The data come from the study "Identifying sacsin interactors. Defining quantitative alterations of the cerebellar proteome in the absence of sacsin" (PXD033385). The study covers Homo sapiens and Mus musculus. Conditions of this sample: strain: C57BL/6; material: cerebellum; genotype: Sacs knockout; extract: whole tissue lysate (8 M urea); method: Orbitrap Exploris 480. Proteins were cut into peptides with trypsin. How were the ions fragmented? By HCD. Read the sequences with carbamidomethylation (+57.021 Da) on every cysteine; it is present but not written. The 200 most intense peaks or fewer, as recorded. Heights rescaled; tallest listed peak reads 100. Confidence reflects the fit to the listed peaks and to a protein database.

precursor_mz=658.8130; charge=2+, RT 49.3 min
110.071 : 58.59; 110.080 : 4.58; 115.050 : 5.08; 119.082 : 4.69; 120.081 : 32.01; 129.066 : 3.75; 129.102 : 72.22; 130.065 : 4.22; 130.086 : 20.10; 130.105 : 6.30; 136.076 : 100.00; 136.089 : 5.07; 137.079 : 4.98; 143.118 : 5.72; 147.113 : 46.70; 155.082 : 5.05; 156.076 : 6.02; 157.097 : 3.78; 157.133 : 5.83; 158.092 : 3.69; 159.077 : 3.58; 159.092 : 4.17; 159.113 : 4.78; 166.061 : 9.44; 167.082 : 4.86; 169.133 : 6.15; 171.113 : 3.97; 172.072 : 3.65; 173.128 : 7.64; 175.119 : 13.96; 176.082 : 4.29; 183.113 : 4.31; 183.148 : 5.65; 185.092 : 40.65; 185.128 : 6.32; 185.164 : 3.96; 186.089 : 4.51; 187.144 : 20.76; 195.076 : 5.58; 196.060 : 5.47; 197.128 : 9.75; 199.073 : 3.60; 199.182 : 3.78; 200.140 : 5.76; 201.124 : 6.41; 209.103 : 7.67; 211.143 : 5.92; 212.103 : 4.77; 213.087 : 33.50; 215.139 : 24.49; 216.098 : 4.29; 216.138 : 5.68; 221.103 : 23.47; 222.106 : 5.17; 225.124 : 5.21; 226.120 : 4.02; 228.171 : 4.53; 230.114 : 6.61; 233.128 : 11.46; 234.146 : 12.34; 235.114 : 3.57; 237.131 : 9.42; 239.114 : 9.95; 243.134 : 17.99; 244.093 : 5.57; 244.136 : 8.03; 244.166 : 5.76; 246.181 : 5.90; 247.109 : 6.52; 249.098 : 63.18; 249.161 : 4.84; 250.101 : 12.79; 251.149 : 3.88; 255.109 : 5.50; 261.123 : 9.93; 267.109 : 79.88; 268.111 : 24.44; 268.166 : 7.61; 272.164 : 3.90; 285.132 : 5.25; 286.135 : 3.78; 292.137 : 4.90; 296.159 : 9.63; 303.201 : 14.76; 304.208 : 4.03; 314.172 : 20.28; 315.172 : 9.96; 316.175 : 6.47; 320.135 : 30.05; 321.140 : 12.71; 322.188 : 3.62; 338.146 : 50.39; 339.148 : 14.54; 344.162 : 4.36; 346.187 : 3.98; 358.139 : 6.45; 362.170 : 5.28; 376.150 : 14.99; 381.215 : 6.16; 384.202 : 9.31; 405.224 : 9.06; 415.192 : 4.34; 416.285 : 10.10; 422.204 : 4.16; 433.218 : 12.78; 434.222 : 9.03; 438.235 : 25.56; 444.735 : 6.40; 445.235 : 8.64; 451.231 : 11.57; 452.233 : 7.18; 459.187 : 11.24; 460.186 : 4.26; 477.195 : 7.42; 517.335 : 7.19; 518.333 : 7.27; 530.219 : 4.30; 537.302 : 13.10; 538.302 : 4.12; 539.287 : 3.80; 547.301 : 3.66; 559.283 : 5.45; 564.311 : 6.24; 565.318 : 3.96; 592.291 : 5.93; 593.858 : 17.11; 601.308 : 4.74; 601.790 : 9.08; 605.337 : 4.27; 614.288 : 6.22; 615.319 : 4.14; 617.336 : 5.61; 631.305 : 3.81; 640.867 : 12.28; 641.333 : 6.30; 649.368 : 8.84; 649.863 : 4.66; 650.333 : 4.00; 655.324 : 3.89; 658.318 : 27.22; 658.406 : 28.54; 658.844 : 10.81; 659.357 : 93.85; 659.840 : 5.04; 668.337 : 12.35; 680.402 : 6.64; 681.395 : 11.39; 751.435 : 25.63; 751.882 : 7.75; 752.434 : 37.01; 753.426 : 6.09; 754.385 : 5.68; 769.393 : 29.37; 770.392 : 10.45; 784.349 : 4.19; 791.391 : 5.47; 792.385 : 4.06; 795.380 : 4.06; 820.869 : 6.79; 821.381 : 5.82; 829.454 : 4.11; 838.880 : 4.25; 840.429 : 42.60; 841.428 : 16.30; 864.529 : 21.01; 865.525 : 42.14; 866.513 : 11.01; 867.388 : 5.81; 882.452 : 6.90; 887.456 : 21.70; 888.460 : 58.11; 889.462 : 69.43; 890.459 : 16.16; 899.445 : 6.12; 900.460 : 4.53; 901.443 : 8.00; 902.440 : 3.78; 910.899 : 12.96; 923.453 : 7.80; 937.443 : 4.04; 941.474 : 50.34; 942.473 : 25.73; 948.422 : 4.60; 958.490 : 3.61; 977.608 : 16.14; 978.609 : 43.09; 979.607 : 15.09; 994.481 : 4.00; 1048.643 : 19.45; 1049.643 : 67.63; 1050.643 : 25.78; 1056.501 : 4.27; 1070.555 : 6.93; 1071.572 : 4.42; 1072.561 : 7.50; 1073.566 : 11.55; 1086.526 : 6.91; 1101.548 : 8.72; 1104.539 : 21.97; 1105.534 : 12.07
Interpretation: DPYTATMVGFSK 0.99
Calculated monoisotopic mass: 1315.6118 Da
Matched intensity: 27%
Cleavages seen: 10 of 11
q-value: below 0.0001
Taxon: Mus musculus
Precursor neutral mass: 1315.611 Da
Peaks accounted for: 120.081 (imm. F), 129.102 (y(1)-H2O), 130.086 (y(1)-NH3), 130.105 (y(1)-H2O isotope), 136.076 (imm. Y), 137.079 (imm. Y isotope), 147.113 (y(1)), 185.092 (a(2)), 195.076 (b(2)-H2O), 213.087 (b(2)), 234.146 (y(2)), 344.162 (PYT-H2O internal), 358.139 (b(3)-H2O), 362.170 (PYT internal), 376.150 (b(3)), 381.215 (y(3)), 438.235 (y(4)), 459.187 (b(4)-H2O), 460.186 (b(4)-H2O isotope), 477.195 (b(4)), 537.302 (y(5)), 538.302 (y(5) isotope), 592.291 (y(11)-H2O^2+), 650.333 (y(6)-H2O), 668.337 (y(6)), 769.393 (y(7)), 770.392 (y(7) isotope), 840.429 (y(8)), 841.428 (y(8) isotope), 941.474 (y(9)), 942.473 (y(9) isotope), 1086.526 (y(10)-H2O), 1104.539 (y(10)), 1105.534 (y(10) isotope)
Probable second peptide in the scan: EHALLAYTLGVK, charge 2, m/z 657.87; its peaks: 246.181 (y(2)), 267.109 (b(2)), 303.201 (y(3)), 338.146 (b(3)), 416.285 (y(4)), 451.231 (b(4)), 517.335 (y(5)), 564.311 (b(5)), 680.402 (y(6)), 751.435 (y(7)), 977.608 (y(9)), 1048.643 (y(10))